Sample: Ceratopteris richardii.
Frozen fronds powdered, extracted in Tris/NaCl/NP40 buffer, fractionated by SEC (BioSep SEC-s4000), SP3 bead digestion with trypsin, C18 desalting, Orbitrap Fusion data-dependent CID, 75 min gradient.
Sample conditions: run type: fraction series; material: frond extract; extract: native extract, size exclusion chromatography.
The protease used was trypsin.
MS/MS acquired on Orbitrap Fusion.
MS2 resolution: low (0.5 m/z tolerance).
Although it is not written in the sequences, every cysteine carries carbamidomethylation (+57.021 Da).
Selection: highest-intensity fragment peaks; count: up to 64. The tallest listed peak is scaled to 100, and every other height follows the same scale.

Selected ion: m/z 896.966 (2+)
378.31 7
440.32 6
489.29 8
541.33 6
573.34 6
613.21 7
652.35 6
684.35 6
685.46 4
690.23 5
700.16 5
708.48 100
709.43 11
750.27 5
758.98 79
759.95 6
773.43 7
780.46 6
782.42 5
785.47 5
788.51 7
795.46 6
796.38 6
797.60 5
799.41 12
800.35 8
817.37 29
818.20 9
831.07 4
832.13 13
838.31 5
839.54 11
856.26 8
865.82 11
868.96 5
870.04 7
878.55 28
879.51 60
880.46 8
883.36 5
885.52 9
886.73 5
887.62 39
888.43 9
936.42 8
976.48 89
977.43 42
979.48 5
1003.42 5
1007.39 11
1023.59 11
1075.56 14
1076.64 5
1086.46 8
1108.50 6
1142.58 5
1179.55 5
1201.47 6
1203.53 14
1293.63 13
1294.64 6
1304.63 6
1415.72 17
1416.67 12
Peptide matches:
  YITPDQVPVQYGGLSR (99%)
Chemical formula: C81H125N21O25
Calculated mass: 1791.9155 Da
Share of listed intensity explained: 65%
Cleavages seen: 9 of 15
Observed mass: 1791.917 Da
Residues the ladder does not order: Y1-I2, P4-D5, G12-R16
Interpreted peaks: 378.31 is b3, 440.32 is y8++, 489.29 is y5, 652.35 is y6, 690.23 is a6, 708.48 is y13++, 758.98 is y14++, 780.46 is y7, 799.41 is b7-H2O, 817.37 is b7, 818.20 is b7 13C, 879.51 is y8, 880.46 is y8 13C, 887.62 is parent-H2O++, 976.48 is y9, 977.43 is y9 13C, 1075.56 is y10, 1076.64 is y10 13C, 1203.53 is y11, 1304.63 is b11, 1415.72 is y13, 1416.67 is y13 13C